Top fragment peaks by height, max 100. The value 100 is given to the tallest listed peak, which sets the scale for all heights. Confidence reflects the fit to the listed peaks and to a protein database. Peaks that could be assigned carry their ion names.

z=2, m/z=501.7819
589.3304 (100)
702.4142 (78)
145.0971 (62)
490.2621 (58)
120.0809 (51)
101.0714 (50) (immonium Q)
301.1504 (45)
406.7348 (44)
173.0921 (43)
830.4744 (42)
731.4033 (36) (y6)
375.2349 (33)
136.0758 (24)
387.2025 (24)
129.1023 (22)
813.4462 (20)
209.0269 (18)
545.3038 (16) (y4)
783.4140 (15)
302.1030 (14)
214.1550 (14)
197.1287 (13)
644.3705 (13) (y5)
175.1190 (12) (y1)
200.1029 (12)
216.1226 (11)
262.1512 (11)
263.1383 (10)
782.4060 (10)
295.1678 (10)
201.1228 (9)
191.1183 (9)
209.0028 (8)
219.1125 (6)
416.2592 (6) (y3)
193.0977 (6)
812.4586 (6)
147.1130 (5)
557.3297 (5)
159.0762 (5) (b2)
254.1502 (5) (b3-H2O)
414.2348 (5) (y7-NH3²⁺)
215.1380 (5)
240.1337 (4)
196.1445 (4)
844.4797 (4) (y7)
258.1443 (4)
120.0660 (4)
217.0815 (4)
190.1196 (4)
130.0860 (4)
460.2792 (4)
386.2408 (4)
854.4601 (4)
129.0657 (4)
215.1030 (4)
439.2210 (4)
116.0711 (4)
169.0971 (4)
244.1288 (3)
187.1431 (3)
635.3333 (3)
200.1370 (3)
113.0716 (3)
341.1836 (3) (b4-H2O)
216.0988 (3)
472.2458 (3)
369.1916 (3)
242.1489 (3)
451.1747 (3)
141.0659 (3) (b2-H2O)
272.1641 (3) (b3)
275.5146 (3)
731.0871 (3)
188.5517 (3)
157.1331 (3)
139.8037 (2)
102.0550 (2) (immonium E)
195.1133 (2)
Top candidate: GTLSVEQIR
Assignment confidence: very likely
Modifications: none
Elemental formula: C42H75N13O15
Precursor mass error: -1.3 ppm
Share of listed intensity explained: 15%
Protein match: phosphoenolpyruvate--glycerone phosphotransferase (BSQ49_10420, A0A3S6QS47)
Residues: 139-147
Organism: Liquorilactobacillus hordei
Neutral mass: 1001.549 Da
Stretches of unproven order: G1-T2, Q7-I8

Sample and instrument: Sample conditions: organism: Liquorilactobacillus hordei; strain: TMW 1.1822; material: whole culture cells; treatment: none (single culture); time: 10 hour; medium: water kefir medium. enzyme=trypsin. Mass spectrometer: Q Exactive HF. Fragmentation method: HCD.